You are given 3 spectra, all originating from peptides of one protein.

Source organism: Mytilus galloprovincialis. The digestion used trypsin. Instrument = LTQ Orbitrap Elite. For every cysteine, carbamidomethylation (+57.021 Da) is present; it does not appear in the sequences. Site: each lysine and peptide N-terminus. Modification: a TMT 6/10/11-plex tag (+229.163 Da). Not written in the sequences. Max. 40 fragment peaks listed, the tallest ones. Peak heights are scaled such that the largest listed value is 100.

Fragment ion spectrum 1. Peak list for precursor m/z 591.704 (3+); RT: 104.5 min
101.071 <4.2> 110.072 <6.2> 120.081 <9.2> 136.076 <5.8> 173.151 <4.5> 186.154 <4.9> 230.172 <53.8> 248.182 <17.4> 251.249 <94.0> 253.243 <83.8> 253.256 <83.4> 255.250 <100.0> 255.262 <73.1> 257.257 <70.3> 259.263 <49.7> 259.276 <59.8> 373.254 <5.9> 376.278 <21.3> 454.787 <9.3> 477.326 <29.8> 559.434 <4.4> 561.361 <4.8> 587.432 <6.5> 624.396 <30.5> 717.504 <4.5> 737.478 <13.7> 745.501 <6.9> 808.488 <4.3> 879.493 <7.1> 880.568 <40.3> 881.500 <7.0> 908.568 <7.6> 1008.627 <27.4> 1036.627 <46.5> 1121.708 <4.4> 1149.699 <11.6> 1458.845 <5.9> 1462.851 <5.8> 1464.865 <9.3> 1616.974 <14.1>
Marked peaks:
- imm. Q, 101.07
- imm. F, 120.08
- imm. Y, 136.08
- intact tag, 230.17
- b3^2, 373.25
- y1, 376.28
- b4^2, 454.79
- y2, 477.33
- a1, 559.43
- b1, 587.43
- y3, 624.40
- a3, 717.50
- y4, 737.48
- b3, 745.50
- a4, 880.57
- b4, 908.57
- a5, 1008.63
- b5, 1036.63
- a6, 1121.71
- b6, 1149.70
ID: KTGYQLFTK
Confidence: near certain

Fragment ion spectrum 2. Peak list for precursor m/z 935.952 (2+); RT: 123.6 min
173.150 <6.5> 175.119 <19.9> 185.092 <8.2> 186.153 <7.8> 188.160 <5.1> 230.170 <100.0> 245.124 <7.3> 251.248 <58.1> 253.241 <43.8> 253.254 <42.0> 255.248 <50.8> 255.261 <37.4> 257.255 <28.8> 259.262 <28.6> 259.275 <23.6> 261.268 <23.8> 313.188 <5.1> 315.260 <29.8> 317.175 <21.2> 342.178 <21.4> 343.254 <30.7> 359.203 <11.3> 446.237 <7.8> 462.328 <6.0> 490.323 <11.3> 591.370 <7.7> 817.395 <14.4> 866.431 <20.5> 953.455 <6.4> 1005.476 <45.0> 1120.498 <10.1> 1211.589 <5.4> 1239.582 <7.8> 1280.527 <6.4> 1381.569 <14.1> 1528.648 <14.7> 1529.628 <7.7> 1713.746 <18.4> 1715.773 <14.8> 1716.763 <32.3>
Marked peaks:
- y1, 175.12
- intact tag, 230.17
- y2-NH3, 245.12
- a1, 315.26
- y3-NH3, 342.18
- b1, 343.25
- y3, 359.20
- y4, 446.24
- a2, 462.33
- b2, 490.32
- b3, 591.37
- y7, 817.40
- b5, 866.43
- b6, 953.46
- y9, 1005.48
- y10, 1120.50
- a9, 1211.59
- b9, 1239.58
- y11, 1280.53
- y12, 1381.57
- y13, 1528.65
ID: LFTCDSTGQWSPSR
Confidence: near certain

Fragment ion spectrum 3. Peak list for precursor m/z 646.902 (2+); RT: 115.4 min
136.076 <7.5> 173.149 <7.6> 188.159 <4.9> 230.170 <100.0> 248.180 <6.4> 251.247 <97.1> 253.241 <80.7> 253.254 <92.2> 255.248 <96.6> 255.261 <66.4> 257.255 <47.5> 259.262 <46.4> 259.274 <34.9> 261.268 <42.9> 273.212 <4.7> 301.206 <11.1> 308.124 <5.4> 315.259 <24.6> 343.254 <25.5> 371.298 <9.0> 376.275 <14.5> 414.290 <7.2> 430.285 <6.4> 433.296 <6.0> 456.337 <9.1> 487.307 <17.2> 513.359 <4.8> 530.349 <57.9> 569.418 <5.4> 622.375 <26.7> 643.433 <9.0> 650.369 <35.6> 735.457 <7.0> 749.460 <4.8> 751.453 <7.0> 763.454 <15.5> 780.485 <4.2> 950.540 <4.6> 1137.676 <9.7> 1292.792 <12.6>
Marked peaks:
- imm. Y, 136.08
- intact tag, 230.17
- int(SGY), 308.12
- a1, 315.26
- b1, 343.25
- y1, 376.28
- b2, 430.29
- y2, 433.30
- b3, 487.31
- y3, 530.35
- a4, 622.38
- y4, 643.43
- b4, 650.37
- a5, 735.46
- b5, 763.45
- y7, 950.54
- precursor, 1292.79
ID: LSGYLPGK
Confidence: near certain

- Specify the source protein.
  CSMD (MGAL_10B076815, A0A8B6GEX6).

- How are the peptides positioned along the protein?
  LSGYLPGK (240-247), KTGYQLFTK (836-844), LFTCDSTGQWSPSR (915-928).

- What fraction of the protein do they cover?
  Sequence coverage is 2% (31 of 1487 residues).